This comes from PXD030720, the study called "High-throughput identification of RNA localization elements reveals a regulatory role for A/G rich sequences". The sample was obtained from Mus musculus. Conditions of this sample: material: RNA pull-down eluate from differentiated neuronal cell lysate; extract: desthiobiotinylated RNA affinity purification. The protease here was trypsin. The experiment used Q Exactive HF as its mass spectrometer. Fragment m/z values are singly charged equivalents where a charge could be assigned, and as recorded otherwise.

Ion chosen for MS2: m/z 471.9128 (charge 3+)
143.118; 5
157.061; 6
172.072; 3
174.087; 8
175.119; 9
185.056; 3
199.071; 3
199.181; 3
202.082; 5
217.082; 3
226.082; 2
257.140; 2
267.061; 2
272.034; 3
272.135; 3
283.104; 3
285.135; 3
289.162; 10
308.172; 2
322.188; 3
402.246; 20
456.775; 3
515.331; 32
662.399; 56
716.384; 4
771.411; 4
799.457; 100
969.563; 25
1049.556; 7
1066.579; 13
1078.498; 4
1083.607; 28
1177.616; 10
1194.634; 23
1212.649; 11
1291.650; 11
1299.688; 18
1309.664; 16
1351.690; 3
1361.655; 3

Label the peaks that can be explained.
175.119  y1 +R
289.162  y2 +N
402.246  y3 +L
515.331  y4 +L
662.399  y5 +F
799.457  y6 +H
456.775  y7(2+) +I
969.563  y8 +G
1083.607  y9 +N
1212.649  y10 +E
1299.688  y11 +S
202.082  b2 +NS
272.135  y2-17
1066.579  y9-17
1194.634  y10-18
185.056  b2-17
174.087  a2
172.072  internal NG
199.071  internal SE-18
217.082  internal SE
257.140  internal HF-28
285.135  internal HF
308.172  internal GIH

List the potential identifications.
NSENGIHFLLNR, high, 99%

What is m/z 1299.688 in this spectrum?
The signal at m/z 1299.688 corresponds to y11, namely the last 11 residues (SENGIHFLLNR), charge 1+.

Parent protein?
G-rich sequence factor 1 (Grsf1, Q8C5Q4), residues 176 to 187.

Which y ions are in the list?
y1, y2, y3, y4, y5, y6, y7, y8, y9, y10 and y11.

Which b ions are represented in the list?
b2.